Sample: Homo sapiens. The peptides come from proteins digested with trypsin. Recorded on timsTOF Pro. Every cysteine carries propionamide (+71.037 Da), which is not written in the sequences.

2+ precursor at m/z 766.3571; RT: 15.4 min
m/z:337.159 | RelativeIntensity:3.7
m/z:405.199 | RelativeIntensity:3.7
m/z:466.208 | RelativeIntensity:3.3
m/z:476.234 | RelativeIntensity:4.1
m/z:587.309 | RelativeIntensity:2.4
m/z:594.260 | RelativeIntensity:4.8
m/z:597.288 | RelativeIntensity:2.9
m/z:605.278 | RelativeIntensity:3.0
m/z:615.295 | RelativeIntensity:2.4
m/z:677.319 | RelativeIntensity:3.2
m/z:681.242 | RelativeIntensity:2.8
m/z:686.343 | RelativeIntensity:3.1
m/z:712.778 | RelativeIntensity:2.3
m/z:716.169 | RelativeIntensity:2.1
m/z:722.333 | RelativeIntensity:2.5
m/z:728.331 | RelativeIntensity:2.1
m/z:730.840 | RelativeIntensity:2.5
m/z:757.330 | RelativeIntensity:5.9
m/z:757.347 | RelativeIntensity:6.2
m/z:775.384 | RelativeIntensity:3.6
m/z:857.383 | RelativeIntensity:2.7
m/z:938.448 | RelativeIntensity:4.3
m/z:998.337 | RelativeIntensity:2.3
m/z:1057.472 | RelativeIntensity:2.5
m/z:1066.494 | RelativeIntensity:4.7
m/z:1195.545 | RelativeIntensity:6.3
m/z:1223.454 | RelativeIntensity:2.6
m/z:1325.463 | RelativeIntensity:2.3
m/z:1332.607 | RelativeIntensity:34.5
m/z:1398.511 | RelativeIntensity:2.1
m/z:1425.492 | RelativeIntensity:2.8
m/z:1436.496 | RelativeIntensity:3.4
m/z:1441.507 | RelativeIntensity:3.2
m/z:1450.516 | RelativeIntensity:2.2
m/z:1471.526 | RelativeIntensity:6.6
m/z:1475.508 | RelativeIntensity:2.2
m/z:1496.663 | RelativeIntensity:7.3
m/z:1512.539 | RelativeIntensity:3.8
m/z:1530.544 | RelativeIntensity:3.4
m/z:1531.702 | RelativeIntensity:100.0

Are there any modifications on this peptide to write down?
No, none to report.

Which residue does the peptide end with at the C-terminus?
Lysine, written K.

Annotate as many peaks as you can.
y3 (405.20), y4 (476.23), y5 (605.28), y7 (775.38), y8 (938.45), y9 (1066.49), y10 (1195.55), y11 (1332.61), y12++ (730.84), b3 (337.16), b4 (466.21), b5 (594.26), b6 (757.33), y12-NH3++ (722.33), parent-H2O++ (757.35), parent (1531.70)

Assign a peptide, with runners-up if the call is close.
AQHEQYVAEAEEK
Confidence: 99%